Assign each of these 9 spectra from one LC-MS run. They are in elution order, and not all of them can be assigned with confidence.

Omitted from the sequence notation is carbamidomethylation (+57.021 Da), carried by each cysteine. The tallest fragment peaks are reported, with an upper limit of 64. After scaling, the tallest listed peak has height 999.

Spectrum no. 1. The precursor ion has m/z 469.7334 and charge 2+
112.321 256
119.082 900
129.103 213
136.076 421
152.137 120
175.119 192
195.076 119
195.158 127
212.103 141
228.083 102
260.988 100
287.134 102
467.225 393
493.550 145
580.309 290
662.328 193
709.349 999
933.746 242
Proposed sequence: TQEIYER - fairly confident, 90%
Precursor error: +1.8 ppm | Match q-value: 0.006
Fragment annotation: 709.349 is y5, 136.076 is imm(Y), 467.225 is y3, 580.309 is y4, 175.119 is y1, 212.103 is b2-H2O, 287.134 is y2-NH3

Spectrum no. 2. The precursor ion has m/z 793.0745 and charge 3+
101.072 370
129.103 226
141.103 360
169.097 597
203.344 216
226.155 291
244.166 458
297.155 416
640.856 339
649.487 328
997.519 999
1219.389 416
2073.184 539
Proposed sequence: no reliable match

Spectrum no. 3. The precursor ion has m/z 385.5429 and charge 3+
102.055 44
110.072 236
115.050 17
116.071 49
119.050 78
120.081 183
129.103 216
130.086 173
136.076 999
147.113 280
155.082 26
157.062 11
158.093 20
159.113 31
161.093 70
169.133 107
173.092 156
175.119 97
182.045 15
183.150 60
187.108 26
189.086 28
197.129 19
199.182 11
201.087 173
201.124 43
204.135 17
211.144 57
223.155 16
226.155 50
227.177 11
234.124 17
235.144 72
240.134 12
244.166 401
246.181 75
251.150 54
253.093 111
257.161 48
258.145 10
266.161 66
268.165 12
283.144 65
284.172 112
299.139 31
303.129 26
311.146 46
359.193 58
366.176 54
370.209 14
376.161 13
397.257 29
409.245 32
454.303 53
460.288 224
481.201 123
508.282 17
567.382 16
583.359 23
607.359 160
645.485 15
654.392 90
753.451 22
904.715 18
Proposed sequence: no confident match

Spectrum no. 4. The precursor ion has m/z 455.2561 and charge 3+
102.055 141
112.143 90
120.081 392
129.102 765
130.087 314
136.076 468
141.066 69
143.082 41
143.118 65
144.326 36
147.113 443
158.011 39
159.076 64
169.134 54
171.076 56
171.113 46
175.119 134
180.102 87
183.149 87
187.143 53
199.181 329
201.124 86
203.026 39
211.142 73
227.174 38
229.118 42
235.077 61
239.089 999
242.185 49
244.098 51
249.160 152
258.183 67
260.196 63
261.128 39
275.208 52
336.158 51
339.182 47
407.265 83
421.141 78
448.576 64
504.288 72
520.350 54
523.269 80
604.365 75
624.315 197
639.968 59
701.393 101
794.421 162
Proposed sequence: unassigned

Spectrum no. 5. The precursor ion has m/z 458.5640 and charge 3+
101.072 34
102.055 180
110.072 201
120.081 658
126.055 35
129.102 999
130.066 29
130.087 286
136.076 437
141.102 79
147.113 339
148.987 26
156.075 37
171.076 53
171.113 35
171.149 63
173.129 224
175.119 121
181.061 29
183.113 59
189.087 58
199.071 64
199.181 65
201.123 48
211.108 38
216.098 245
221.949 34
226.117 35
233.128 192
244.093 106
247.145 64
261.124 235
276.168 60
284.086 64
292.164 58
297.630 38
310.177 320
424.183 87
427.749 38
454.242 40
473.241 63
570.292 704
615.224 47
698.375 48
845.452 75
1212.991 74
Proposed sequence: INEGDFKPYYK - confident, 98%
Precursor error: +2.8 ppm | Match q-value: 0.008
Fragment annotation: 129.102 is y1-H2O, 570.292 is y4, 120.081 is imm(F), 136.076 is imm(Y), 147.113 is y1, 310.177 is y2, 130.087 is y1-NH3, 216.098 is int(NE-CO), 261.124 is int(PY), 233.128 is int(PY-CO), 102.055 is imm(E), 244.093 is int(NE), 845.452 is y6, 473.241 is y3, 276.168 is int(FK), 292.164 is y2-H2O, 211.108 is b2-NH3

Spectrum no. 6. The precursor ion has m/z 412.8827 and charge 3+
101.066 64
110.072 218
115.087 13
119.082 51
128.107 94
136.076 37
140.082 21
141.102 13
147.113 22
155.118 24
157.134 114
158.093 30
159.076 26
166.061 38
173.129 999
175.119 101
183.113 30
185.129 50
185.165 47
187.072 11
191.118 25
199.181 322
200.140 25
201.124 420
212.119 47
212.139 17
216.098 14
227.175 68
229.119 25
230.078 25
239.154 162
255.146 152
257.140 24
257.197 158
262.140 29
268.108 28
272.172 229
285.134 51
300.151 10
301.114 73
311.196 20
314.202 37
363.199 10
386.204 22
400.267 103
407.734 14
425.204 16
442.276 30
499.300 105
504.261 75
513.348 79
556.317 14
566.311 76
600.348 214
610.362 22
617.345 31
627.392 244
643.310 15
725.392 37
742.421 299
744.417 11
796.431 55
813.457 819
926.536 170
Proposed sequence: unidentified

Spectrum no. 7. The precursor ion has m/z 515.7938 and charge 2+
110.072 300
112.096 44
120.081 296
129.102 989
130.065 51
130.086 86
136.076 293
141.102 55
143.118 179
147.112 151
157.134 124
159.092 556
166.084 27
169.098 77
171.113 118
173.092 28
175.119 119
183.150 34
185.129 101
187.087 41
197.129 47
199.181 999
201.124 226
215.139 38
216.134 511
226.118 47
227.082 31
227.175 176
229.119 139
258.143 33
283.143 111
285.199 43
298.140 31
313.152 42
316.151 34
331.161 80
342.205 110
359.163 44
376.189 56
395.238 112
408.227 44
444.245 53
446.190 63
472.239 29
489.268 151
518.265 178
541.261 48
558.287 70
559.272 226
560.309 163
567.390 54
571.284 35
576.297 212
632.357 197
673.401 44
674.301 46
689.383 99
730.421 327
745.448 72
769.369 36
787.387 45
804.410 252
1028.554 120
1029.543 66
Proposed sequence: IIDISKDNL - leaning, 75%
Fragment annotation: 199.181 is a2, 804.410 is y7, 559.272 is y5-NH3, 576.297 is y5, 227.175 is b2, 489.268 is y4, 229.119 is y2-NH3, 342.205 is b3, 689.383 is y6, 331.161 is int(SKD), 558.287 is y5-H2O, 444.245 is int(DISK), 787.387 is y7-NH3, 313.152 is int(SKD-H2O), 316.151 is int(DIS), 298.140 is int(DIS-H2O), 472.239 is y4-NH3

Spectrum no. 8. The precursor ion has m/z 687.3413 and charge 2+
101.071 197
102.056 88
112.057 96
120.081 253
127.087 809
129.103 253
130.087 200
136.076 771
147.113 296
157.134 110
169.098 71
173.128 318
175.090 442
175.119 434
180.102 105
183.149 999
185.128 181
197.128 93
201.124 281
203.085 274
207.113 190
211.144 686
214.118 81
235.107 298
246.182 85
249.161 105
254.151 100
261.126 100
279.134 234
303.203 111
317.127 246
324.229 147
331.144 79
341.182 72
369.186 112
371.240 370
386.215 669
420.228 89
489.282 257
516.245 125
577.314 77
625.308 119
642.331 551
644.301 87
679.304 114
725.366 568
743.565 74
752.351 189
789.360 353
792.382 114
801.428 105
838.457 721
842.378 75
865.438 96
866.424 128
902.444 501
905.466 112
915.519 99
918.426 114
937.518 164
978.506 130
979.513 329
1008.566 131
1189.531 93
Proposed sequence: AYAYLLYPEDR - fairly confident, 85%
Precursor error: +1.3 ppm | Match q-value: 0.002
Fragment annotation: 136.076 is imm(Y), 175.119 is y1, 235.107 is b2, 207.113 is a2, 516.245 is y4, 679.304 is y5, 792.382 is y6, 905.466 is y7, 102.056 is imm(E), 331.144 is y5-H2O 2+

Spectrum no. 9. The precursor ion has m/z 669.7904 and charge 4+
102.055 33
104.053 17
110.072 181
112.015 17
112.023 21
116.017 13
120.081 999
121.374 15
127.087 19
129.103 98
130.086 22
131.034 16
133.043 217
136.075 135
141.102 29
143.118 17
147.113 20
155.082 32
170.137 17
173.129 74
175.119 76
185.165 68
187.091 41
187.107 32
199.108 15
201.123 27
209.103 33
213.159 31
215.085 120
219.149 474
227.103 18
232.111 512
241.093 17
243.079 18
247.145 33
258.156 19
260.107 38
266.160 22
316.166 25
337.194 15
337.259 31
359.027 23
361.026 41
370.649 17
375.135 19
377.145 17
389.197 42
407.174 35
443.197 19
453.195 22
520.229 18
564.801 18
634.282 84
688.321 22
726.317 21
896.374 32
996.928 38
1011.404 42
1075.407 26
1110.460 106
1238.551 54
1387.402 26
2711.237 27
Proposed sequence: FVCVDGPEFDAHKVDFDNMMM[Oxidation]R - doubtful, 20% or FVCVDGPEFDAHKVDFDNMM[Oxidation]MR - doubtful, 20%
The doubt is over which residue is modified.
Fragment annotation under the best match: 120.081 is imm(F), 232.111 is int(VC-CO), 219.149 is a2, 133.043 is imm(C(cam)), 110.072 is imm(H), 634.282 is y5-CH4SO, 175.119 is y1, 389.197 is y3-CH4SO, 1011.404 is y8-CH4SO, 260.107 is int(VC), 407.174 is b3, 102.055 is imm(E), 209.103 is int(AH), 247.145 is b2, 155.082 is int(GP), 896.374 is y7-CH4SO, 1075.407 is y8, 453.195 is y3, 266.160 is int(HK), 127.087 is int(GP-CO), 375.135 is int(CVD), 258.156 is y2-CH4SO, 227.103 is y3 2+, 104.053 is imm(M), 377.145 is int(FDN)

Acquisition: Experimental condition: organism: Treponema pedis; material: cell pellet. Enzyme used for proteolysis: trypsin. The instrument in this experiment was Q Exactive.